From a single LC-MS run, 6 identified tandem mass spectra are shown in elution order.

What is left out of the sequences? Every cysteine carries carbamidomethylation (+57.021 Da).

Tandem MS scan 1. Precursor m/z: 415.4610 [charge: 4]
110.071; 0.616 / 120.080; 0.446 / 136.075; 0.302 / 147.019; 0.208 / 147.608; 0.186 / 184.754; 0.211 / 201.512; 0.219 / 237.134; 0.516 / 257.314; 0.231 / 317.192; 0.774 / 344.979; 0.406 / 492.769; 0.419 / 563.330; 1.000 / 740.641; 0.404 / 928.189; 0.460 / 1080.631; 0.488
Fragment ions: 563.330 -> y5, 317.192 -> y3, 110.071 -> imm(H), 237.134 -> b2, 120.080 -> imm(F), 492.769 -> y9²⁺, 136.075 -> imm(Y)
Possible identities: {"VHYQM[Oxidation]GLNHFVAAR": 0.90}
Precursor error: +0.1 ppm
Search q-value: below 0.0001
Order not shown by the fragments: V1-H2, Y3-M5, G6-H9, F10-V11, A12-R14

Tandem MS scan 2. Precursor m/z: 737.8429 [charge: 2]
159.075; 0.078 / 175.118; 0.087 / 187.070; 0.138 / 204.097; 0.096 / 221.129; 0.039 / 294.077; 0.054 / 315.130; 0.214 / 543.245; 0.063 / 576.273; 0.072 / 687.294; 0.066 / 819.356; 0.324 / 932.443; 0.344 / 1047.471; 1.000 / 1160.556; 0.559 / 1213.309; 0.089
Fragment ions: 1047.471 -> y9, 1160.556 -> y10, 932.443 -> y8, 819.356 -> y7, 315.130 -> b3, 187.070 -> b2, 175.118 -> y1, 159.075 -> a2, 576.273 -> y5, 543.245 -> b5
Possible identities: {"DAQLDINENTADR": 0.99}
Precursor error: +1.1 ppm
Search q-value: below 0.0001
Order not shown by the fragments: D1-A2, N7-E8, N9-D12

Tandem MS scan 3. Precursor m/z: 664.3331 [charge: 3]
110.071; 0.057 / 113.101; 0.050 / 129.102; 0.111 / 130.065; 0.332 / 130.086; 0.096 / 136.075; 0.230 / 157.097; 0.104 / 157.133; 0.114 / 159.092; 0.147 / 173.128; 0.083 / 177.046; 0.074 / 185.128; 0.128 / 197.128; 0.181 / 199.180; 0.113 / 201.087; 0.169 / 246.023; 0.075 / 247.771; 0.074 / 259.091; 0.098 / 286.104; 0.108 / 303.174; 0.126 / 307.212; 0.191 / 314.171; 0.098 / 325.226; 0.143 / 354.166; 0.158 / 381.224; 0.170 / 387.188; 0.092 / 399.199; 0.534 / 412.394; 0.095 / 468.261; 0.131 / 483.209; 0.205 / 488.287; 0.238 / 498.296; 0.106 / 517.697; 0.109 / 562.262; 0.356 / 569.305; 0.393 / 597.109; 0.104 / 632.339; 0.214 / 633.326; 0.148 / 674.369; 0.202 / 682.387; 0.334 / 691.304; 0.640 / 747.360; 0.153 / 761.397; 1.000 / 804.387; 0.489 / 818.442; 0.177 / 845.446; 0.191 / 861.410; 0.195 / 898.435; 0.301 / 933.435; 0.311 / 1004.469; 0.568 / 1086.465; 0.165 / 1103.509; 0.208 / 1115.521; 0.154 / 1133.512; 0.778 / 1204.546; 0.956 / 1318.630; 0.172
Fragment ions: 136.075 -> imm(Y), 1103.509 -> y10, 861.410 -> y8, 1086.465 -> y10-NH3, 747.360 -> y13²⁺, 185.128 -> b2, 303.174 -> y3, 157.133 -> a2, 498.296 -> b5, 314.171 -> b3
Possible identities: {"LAEIAYQVNQDTDNIGAR": 0.90}
Precursor error: +0.9 ppm
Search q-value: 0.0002
Order not shown by the fragments: L1-A2, I4-A5, Y6-V8, N9-Q10, D11-I15, G16-R18

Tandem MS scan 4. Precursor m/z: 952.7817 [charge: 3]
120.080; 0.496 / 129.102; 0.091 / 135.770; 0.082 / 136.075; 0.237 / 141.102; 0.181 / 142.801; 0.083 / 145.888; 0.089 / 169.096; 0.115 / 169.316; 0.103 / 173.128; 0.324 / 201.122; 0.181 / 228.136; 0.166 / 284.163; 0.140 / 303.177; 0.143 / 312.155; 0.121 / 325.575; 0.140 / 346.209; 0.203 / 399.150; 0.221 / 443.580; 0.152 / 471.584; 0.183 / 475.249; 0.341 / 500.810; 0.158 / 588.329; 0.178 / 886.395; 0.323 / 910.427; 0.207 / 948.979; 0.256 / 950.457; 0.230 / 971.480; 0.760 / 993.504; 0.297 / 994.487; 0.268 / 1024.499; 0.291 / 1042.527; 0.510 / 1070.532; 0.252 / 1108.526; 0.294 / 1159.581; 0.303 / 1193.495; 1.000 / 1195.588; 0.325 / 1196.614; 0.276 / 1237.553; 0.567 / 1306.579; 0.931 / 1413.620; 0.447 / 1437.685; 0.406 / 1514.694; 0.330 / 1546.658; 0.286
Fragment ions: 1193.495 -> b11, 1306.579 -> b12, 1237.553 -> y10, 120.080 -> imm(F), 1437.685 -> y12, 475.249 -> y4, 993.504 -> y8, 1108.526 -> y9, 346.209 -> y3, 588.329 -> y5, 129.102 -> y1-H2O
Possible identities: {"KLSEADFDDDGLISIEDFEEIEAQK": 0.90}
Precursor error: -0.1 ppm
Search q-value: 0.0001
Order not shown by the fragments: K1-G11, S14-I15, F18-E20, A23-K25

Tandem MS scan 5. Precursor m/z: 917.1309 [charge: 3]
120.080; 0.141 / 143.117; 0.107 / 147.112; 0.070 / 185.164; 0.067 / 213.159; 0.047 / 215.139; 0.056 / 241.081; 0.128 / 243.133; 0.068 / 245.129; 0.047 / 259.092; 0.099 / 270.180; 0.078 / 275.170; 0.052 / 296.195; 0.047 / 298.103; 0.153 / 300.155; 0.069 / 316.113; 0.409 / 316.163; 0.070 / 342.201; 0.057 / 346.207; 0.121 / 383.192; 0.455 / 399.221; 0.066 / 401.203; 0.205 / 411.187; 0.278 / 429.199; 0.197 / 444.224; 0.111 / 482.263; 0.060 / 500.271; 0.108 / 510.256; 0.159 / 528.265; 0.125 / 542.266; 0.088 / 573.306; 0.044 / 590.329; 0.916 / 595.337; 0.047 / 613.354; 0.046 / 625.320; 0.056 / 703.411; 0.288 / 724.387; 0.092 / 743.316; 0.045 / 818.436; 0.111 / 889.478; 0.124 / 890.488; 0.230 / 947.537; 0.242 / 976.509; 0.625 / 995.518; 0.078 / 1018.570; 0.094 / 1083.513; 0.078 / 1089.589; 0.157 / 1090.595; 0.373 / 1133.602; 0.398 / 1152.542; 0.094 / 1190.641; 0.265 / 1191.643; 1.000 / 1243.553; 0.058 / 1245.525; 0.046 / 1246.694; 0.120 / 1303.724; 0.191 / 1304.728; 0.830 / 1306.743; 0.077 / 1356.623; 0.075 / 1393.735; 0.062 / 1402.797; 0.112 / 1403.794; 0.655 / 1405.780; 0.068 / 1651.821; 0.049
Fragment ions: 1133.602 -> y11, 947.537 -> y9, 120.080 -> imm(F), 1246.694 -> y12, 1018.570 -> y10, 1083.513 -> b10, 1356.623 -> b12, 147.112 -> y1, 1393.735 -> y13, 1243.553 -> b11
Possible identities: {"IAANQINDNECLFIDAGSSTLELIK": 0.90}
Precursor error: +2.5 ppm
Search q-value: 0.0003
Order not shown by the fragments: I1-E10, G17-I24
Likely co-fragmented peptide: EEGIVLTISADLPFAQK, charge 2, m/z 916.00; its peaks: 259.092 -> b2, 275.170 -> y2, 316.113 -> b3, 346.207 -> y3, 429.199 -> b4, 528.265 -> b5, 590.329 -> y5, 703.411 -> y6, 818.436 -> y7, 889.478 -> y8, 976.509 -> y9, 1089.589 -> y10, 1190.641 -> y11, 1303.724 -> y12, 1402.797 -> y13

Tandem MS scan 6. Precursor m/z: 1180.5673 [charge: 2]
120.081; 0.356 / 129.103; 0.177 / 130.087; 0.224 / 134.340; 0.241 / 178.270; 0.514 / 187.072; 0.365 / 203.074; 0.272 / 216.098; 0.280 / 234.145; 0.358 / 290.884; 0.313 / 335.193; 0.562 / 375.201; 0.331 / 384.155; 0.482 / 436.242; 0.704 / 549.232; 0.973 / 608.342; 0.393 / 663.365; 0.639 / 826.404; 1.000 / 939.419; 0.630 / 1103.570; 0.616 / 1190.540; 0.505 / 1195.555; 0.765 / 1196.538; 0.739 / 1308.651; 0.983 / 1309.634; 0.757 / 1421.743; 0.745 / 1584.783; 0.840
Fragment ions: 549.232 -> b5, 1584.783 -> y14, 1195.555 -> y11, 436.242 -> y4, 663.365 -> y6, 939.419 -> b8, 335.193 -> y3, 384.155 -> b4-H2O, 187.072 -> b2, 234.145 -> y2, 120.081 -> imm(F), 375.201 -> int(QFV), 216.098 -> int(SQ), 130.087 -> y1-NH3, 129.103 -> y1-H2O
Possible identities: {"DASQFVQYLLSNDTDNLTTSK": 0.99}
Precursor error: +0.9 ppm
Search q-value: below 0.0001
Order not shown by the fragments: D1-A2, S3-F5, V6-Q7, S11-D15, N16-L17, S20-K21

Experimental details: Organism: Staphylococcus aureus. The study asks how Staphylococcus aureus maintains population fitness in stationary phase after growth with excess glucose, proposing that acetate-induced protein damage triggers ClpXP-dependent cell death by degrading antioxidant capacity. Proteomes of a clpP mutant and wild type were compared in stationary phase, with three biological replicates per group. 100 µg protein reduced (DTT), alkylated (iodoacetamide), trypsin digested, C18 cleaned; 500 ng on 50 cm PepMap C18 nanoLC, 155 min gradient; Orbitrap Fusion Lumos DDA, HCD, MS1 120k, MS2 30k. The digesting enzyme was trypsin. MS used: Orbitrap Fusion Lumos.